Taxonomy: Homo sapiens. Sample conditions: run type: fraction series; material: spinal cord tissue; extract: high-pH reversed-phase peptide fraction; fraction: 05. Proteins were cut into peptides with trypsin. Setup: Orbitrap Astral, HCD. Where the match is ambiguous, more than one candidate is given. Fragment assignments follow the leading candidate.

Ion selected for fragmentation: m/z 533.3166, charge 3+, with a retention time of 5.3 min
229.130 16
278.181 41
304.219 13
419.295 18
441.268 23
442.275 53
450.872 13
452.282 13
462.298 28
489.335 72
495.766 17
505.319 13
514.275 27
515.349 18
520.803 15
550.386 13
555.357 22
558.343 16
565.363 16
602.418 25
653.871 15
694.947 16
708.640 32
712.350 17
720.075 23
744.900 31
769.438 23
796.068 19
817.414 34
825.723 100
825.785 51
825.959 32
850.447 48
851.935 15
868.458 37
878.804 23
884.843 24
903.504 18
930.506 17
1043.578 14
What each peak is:
mz,ion
558.34,y5
817.41,y8
930.51,y9
1043.58,y10
442.28,b1
555.36,b2
278.18,b2^2
520.80,b7^2
Sequence: [TMTpro]-HLLLGSDNGVIR
Reliability: high, 90%
Modified residues: a TMTpro tag on the N-terminus
Elemental formula: C64[13C]7H121N19[15N]2O20
Calculated monoisotopic mass: 1596.9272 Da
Matched intensity: 20%
Backbone bonds with an ion: 5 of 11
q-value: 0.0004
Protein's organism: Homo sapiens
Order taken from the database: G5-D7, N8-R12